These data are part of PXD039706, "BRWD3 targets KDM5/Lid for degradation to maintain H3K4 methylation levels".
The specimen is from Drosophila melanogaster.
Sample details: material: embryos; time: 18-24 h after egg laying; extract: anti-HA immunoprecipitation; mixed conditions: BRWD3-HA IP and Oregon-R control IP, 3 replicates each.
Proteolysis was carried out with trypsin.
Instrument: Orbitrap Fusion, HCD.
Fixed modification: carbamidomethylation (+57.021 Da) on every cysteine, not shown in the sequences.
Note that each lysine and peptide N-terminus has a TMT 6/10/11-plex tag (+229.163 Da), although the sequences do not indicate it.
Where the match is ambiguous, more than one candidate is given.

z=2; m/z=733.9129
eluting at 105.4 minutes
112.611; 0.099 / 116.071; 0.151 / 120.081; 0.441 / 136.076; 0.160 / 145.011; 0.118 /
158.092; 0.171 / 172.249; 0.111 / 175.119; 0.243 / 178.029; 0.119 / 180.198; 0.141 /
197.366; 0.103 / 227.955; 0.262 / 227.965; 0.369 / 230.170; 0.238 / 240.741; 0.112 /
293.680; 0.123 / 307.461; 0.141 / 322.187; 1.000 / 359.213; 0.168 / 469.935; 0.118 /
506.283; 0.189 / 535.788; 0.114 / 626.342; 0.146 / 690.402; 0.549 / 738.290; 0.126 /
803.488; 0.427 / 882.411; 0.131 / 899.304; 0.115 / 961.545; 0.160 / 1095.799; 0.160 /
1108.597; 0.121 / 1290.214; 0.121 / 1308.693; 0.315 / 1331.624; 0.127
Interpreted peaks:
175.119 → y_1 +R
322.187 → y_2 +F
961.545 → y_8
359.213 → b_1 +E
506.283 → b_2 +F
690.402 → b_4 +LA
803.488 → b_5 +I
158.092 → y_1-NH3
120.081 → immonium F
230.170 → cleaved tag
Shortlist:
  EFLAILNDFR - 99%
Elemental formula: C66[13C]4H108N15[15N]O18
Error: -1.3 ppm
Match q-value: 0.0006
Protein match: Short stop, isoform H (shot, A1Z9J3)
Protein positions: 5129-5138
Taxon: Drosophila melanogaster
Neutral mass: 1465.811 Da
Order not shown by the fragments: L3-A4, L6-D8